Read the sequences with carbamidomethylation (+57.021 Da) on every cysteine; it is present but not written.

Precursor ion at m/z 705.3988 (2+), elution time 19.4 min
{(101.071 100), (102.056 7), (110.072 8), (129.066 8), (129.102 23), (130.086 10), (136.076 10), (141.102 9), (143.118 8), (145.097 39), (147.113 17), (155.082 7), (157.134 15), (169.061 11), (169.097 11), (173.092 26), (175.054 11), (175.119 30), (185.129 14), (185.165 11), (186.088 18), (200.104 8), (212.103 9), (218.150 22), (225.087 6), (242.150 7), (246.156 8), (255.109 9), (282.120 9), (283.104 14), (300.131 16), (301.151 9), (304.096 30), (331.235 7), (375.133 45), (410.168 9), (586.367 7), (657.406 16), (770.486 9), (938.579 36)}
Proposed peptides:
1) TAQGNPAIAVQIAR | 99%
Chemical formula: C60H104N20O19
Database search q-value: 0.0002
Neutral mass: 1408.783 Da
Order not fixed by the main ion series: T1-A2, G4-N5, P6-A7, V10-I12
Ions assigned: 101.071 imm Q | 145.097 a2 | 938.579 y9 | 175.119 y1 | 173.092 b2 | 300.131 internal-QGN | 657.406 y6 | 770.486 y7 | 301.151 b3 | 246.156 y2 | 155.082 b2-H2O | 586.367 y5

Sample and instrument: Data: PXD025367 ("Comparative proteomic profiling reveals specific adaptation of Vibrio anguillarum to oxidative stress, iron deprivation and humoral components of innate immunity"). Taxon: Vibrio anguillarum. Protein digestion was performed with trypsin. Spectra were recorded on Q Exactive using HCD fragmentation.